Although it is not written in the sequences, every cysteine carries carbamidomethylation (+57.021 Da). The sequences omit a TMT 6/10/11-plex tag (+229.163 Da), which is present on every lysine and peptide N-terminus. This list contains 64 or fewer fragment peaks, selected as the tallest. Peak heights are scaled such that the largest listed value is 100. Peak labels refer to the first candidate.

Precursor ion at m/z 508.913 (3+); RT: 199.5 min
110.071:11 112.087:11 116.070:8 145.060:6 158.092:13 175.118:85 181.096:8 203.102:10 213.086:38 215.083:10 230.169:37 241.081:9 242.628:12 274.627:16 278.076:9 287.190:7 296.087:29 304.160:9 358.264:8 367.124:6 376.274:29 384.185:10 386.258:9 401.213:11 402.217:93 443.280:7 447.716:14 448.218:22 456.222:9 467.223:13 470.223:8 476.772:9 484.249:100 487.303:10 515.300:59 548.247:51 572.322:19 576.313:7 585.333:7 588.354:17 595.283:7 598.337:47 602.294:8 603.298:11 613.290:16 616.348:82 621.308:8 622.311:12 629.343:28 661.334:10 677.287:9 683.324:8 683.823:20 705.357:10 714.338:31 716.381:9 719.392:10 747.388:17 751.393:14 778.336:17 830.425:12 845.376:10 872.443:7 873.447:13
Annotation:
175.12	y1 +R
304.16	y2 +E
548.25	y4 +PM[Oxidation]
274.63	y4²⁺
677.29	y5 +E
778.34	y6 +T
287.19	b1 +G
402.22	b2 +D
515.30	b3 +L
616.35	b4 +T
747.39	b5 +M
158.09	y1-NH3
484.25	y4-CH4SO
242.63	y4-CH4SO²⁺
613.29	y5-CH4SO
714.34	y6-CH4SO
845.38	y7-CH4SO
598.34	b4-H2O
830.43	b6-H2O
487.30	a3
588.35	a4
719.39	a5
112.09	immonium R-NH3
230.17	intact tag
Top hit: GDLTMTEPM[Oxidation]ER, 99%
Mods: oxidation on M9; Elemental formula: C59[13C]4H106N15[15N]O23S2; Matched intensity: 61%; Cleavages seen: 9 of 10; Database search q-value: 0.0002; Residues whose order the peaks leave open: P8-M9

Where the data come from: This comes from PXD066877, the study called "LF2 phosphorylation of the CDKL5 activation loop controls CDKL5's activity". In terms of species, the sample is from Chlamydomonas reinhardtii. The sample: method: TMT 6-plex, Q Exactive Plus. Digest: trypsin. Fragmentation type: HCD.